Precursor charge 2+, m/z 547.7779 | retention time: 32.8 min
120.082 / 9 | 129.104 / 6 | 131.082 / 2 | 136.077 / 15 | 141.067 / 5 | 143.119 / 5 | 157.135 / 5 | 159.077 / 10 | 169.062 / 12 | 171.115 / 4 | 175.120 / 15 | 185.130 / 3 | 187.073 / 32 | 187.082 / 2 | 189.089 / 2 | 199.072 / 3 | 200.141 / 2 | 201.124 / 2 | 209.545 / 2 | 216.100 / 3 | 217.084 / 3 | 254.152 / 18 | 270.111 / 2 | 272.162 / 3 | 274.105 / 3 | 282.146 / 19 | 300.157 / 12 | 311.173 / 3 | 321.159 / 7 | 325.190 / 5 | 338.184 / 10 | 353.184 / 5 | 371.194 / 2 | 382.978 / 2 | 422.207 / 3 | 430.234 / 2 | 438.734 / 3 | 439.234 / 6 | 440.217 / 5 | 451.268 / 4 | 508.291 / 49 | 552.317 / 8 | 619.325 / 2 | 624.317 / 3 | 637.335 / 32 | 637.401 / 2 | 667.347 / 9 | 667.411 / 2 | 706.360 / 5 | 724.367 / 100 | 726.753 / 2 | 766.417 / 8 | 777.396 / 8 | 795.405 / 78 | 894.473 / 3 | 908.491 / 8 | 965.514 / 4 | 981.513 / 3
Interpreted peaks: 136.08: Imm-Y, 143.12: internal GL-CO, 157.14: internal LA-CO, 159.08: a2, 169.06: b2-H2O, 171.12: internal GL, 175.12: y1, 185.13: internal LA, 187.07: b2, 189.09: internal SE-CO, 199.07: internal SE-H2O, 217.08: internal SE, 272.16: a3, 274.11: internal SEG, 282.15: b3-H2O, 300.16: b3, 321.16: y2-NH3, 338.18: y2, 353.18: b4-H2O, 371.19: b4, 440.22: b5-H2O, 451.27: y3, 508.29: y4, 619.33: y5-H2O, 637.34: y5, 706.36: y6-H2O, 724.37: y6, 777.40: y7-H2O, 795.41: y7, 908.49: y8, 965.51: y9
Sequence: EGLASEGLYR (prob. 99%)
Calculated monoisotopic mass: 1093.5404 Da; Explained intensity: 80%; Bond coverage: 9 of 9; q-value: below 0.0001; Protein match: Rho GTPase-activating protein 190 isoform X1 (LOC113498072, A0A7E5VZJ4); Protein's organism: Trichoplusia ni; Measured neutral mass: 1093.541 Da

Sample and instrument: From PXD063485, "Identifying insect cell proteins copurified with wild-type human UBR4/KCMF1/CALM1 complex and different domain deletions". The sample under study is from Trichoplusia ni. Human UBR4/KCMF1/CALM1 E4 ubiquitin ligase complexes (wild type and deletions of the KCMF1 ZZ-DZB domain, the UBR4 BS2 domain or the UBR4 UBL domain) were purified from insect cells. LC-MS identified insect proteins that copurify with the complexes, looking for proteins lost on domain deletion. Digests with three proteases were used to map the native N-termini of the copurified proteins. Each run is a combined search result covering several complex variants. Sample conditions: strain: High Five cells; material: purified recombinant human UBR4/KCMF1/CALM1 complex with copurified insect proteins; extract: HisTrap affinity and size-exclusion purification. Protease for the digest: trypsin. Note that the data were acquired on Orbitrap Exploris 480 with HCD fragmentation.